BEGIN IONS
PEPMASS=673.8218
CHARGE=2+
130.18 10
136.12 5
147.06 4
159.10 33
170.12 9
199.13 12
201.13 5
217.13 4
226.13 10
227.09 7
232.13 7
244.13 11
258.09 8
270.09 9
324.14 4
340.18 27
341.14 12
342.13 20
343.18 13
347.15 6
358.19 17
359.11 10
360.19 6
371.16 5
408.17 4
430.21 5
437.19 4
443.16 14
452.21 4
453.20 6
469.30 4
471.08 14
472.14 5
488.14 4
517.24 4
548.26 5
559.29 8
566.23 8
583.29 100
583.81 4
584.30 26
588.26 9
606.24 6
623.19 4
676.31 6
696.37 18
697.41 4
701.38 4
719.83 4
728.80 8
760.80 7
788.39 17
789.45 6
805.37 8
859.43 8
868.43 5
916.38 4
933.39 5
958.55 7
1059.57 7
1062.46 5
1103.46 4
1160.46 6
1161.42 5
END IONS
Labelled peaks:
* 147.06 = y1
* 358.19 = y3
* 583.29 = y5
* 696.37 = y6
* 859.43 = y7
* 430.21 = y7^2+
* 1160.46 = y10
* 359.11 = b3
* 488.14 = b4
* 340.18 = y3-18
* 469.30 = y4-17
* 566.23 = y5-17
* 342.13 = b3-17
* 471.08 = b4-17
* 623.19 = a5
* 226.13 = y2-18 or b2-18
* 244.13 = y2 or b2
* 136.12 = imm Y
* 472.14 = b4-17 iso1
* 697.41 = y6 iso1
* 1161.42 = y10 iso1
Peptide: WGDEYIPQNPK
Posterior probability: 99%
Mods: none
Calculated monoisotopic mass: 1345.6303 Da
Share of listed intensity explained: 46%
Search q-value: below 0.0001
Organism: Trichodesmium erythraeum
Order not fixed by the main ion series: G2-D3, P7-Q8, N9-P10

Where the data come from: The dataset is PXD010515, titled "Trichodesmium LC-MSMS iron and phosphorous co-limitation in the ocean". The sample was prepared from Trichodesmium erythraeum IMS101. Protease used: trypsin. Measured on Orbitrap Fusion. Low-resolution MS/MS; allow 0.5 m/z on fragment masses.